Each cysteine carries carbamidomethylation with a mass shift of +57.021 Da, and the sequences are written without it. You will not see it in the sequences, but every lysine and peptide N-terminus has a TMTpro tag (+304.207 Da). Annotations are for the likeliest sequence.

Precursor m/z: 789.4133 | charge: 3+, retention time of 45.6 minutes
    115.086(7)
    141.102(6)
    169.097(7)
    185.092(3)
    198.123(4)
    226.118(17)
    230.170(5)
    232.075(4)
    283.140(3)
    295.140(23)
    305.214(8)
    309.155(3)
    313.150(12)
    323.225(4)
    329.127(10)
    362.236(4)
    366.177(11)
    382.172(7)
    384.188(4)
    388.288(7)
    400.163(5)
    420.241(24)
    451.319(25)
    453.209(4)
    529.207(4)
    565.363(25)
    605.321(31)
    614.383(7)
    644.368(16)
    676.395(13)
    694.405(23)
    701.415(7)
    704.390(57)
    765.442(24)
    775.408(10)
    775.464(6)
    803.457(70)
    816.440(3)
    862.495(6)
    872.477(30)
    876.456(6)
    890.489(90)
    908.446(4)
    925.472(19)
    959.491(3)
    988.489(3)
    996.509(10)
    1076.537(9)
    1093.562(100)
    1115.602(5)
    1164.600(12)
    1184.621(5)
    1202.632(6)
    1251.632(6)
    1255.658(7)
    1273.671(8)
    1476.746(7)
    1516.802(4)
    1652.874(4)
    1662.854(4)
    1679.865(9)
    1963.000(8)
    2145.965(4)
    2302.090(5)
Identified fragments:
  451.319 y_1 +K
  565.363 y_2 +N
  694.405 y_3 +E
  765.442 y_4 +A
  925.472 y_5 +C
  996.509 y_6 +A
  1093.562 y_7 +P
  1164.600 y_8 +A
  1251.632 y_9 +S
  1476.746 y_11 +PQ
  1662.854 y_13 +VS
  420.241 b_1 +N(deam)
  605.321 b_3 +GQ
  704.390 b_4 +V
  803.457 b_5 +V
  890.489 b_6 +S
  1115.602 b_8 +PQ
  1202.632 b_9 +S
  1273.671 b_10 +A
  676.395 y_3-H2O
  908.446 y_5-NH3
  1076.537 y_7-NH3
  872.477 b_6-H2O
  1184.621 b_9-H2O
  1255.658 b_10-H2O
  775.464 a_5
  862.495 a_6
  141.102 internal AP-CO
  169.097 internal AP
  185.092 internal SP
  198.123 internal PQ-CO
  226.118 internal PQ
  232.075 internal AC
  295.140 internal SPQ-H2O
  313.150 internal SPQ
  329.127 internal PAC
  384.188 internal PQSA
  400.163 internal APAC
  529.207 internal PACAE
  305.214 whole tag
Candidate sequences:
* N(deam)GQVVSPQSAPACAENK | 0.99
Backbone bonds with an ion: 14 of 16
From protein: Sodium-driven chloride bicarbonate exchanger (Slc4a10, Q80ZA5)
Protein positions: 255-271
Measured neutral mass: 2365.218 Da
Residues whose order the peaks leave open: G2-Q3, P7-Q8

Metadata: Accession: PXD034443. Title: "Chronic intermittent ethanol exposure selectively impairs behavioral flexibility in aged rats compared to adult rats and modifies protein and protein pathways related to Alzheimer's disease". The sample derives from Rattus norvegicus. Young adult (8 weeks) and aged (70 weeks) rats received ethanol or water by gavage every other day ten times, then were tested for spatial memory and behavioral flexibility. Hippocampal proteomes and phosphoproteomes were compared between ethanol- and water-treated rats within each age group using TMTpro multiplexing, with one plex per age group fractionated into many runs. Proteins were cut into peptides with trypsin. MS instrument: Q Exactive HF.